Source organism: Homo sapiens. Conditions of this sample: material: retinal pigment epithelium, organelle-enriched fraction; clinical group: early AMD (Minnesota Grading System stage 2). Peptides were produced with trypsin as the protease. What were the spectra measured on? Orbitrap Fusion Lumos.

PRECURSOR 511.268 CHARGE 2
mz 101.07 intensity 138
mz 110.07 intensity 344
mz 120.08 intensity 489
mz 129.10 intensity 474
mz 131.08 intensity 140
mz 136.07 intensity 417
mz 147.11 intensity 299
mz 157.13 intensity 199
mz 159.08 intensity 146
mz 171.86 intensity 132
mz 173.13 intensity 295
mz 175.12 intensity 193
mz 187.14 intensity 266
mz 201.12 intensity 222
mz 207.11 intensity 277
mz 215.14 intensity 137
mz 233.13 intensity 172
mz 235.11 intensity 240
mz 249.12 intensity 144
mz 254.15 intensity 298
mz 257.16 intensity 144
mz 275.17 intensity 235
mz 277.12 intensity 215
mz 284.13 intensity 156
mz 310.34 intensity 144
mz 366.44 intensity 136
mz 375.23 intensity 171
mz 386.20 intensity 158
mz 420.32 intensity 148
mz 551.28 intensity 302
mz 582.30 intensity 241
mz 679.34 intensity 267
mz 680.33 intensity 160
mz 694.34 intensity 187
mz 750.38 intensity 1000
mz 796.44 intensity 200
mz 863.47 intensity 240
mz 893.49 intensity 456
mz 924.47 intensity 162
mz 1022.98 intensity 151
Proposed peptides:
1. ASLAQFEQK (confidence 0.99)
Mods: none | Elemental formula: C45H72N12O15 | Bond coverage: 6 of 8 | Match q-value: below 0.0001 | Source protein: Nesprin-2 (SYNE2, Q8WXH0) | Protein's organism: Homo sapiens | Neutral mass: 1020.521 Da | Order not fixed by the main ion series: A1-S2, F6-E7
Assigned peaks: 101.07 [Imm-Q], 120.08 [Imm-F], 129.10 [y1-H2O], 131.08 [a2], 147.11 [y1], 159.08 [b2], 254.15 [b3-H2O], 257.16 [y2-H2O], 275.17 [y2], 386.20 [y3-H2O], 551.28 [y4], 679.34 [y5], 750.38 [y6]